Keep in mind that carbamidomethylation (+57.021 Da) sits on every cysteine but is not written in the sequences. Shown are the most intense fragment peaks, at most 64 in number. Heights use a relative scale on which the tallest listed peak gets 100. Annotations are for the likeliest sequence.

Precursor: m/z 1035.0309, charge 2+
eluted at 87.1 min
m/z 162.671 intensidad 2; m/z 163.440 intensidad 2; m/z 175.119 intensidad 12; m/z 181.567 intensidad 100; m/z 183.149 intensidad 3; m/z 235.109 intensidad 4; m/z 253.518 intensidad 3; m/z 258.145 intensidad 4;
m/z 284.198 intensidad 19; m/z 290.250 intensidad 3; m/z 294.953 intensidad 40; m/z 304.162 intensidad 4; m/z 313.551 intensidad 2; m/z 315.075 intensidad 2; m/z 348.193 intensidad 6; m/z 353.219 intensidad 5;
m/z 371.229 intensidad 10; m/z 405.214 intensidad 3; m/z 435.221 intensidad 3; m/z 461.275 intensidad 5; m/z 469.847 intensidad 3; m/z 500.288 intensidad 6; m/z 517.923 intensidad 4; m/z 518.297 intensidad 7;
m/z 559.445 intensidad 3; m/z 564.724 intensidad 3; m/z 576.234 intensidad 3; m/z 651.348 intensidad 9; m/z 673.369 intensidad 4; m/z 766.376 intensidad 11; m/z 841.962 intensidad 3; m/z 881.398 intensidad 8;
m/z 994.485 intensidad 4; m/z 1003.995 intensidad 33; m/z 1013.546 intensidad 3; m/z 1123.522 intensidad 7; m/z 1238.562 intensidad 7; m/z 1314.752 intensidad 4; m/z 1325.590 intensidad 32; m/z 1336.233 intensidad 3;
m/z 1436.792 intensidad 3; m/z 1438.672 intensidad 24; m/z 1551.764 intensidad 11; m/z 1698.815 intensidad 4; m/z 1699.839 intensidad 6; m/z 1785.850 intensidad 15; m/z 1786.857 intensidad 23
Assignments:
y1 +R 175.119
y2 +E 304.162
y5 +SFI 651.348
y6 +D 766.376
y7 +D 881.398
y8 +I 994.485
y9 +E 1123.522
y10 +D 1238.562
y11 +S 1325.590
y12 +L 1438.672
y13 +L 1551.764
y14 +F 1698.815
y15 +S 1785.850
b2 +LK[Acetyl] 284.198
b3 +S 371.229
b4 +F 518.297
b3-18 353.219
b4-18 500.288
int SF 235.109
int K[Acetyl]S 258.145
int SFL 348.193
int K[Acetyl]SF 405.214
int SFLL 461.275
y15 M+1 1786.857
Matches:
  LK[Acetyl]SFLLSDEIDDSFIER (secure)
Chemical formula: C93H145N21O32
Monoisotopic mass: 2068.0365 Da
Precursor mass error: +5.2 ppm

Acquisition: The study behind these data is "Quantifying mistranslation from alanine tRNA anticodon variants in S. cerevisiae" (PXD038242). The sample originates from Saccharomyces cerevisiae. Experimental condition: material: cells; medium: medium lacking leucine and uracil. Proteolysis was carried out with trypsin. The instrument in this experiment was Orbitrap Eclipse; ions were fragmented by HCD.